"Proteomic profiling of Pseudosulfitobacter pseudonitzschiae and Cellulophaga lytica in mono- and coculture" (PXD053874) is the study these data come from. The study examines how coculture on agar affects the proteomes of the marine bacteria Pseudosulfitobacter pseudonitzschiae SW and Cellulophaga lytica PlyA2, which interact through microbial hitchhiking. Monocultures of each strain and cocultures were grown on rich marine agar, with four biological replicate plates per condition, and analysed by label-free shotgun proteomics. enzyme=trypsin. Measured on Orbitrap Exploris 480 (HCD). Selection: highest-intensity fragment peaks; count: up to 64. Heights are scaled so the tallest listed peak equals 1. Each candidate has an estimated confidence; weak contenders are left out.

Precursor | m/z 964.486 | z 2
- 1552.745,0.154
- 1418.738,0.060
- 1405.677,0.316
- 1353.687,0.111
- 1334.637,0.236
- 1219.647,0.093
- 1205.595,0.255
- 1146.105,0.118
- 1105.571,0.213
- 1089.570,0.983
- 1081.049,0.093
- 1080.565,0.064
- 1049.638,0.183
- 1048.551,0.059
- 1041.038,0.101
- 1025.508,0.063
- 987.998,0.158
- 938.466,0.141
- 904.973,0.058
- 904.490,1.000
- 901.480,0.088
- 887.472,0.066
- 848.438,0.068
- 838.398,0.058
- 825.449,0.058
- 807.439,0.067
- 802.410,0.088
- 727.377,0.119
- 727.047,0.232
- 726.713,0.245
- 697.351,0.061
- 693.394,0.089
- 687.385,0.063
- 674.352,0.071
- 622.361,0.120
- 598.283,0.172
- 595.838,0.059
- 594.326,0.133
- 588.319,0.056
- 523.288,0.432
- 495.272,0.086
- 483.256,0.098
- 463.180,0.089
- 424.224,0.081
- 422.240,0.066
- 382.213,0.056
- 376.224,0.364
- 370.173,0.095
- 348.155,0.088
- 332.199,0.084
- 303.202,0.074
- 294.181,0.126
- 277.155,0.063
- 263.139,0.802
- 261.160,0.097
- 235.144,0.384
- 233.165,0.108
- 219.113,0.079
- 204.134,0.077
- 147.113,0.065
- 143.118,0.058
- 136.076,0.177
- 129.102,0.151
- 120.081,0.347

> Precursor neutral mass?
The expression (m/z − 1.00728) × 2 evaluates to 1926.957 Da.

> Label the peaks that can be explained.
y1 at 147.113 | y2 at 294.181 | y3 at 422.240 | y5 at 622.361 | y6 at 693.394 | y7 at 807.439 | y8 at 904.490 | y10 at 1205.595 | y11 at 1334.637 | y13 at 1552.745 | b2 at 263.139 | b3 at 376.224 | b4 at 523.288 | b5 at 594.326 | b7 at 838.398 | b12 at 1405.677 | y1-H2O at 129.102 | y2-NH3 at 277.155 | a2 at 235.144 | FA internal at 219.113 | LF-CO internal at 233.165 | LF internal at 261.160 | LFA internal at 332.199 | FAE internal at 348.155 | YLF internal at 424.224 | FAED internal at 463.180 | PNAVT internal at 483.256 | imm. F at 120.081 | imm. Y at 136.076

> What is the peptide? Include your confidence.
VYLFAEDWPNAVTQFK [near certain, 99%]

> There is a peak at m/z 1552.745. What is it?
At m/z 1552.745 the ion is y13, which denotes the last 13 residues (FAEDWPNAVTQFK), charge 1+.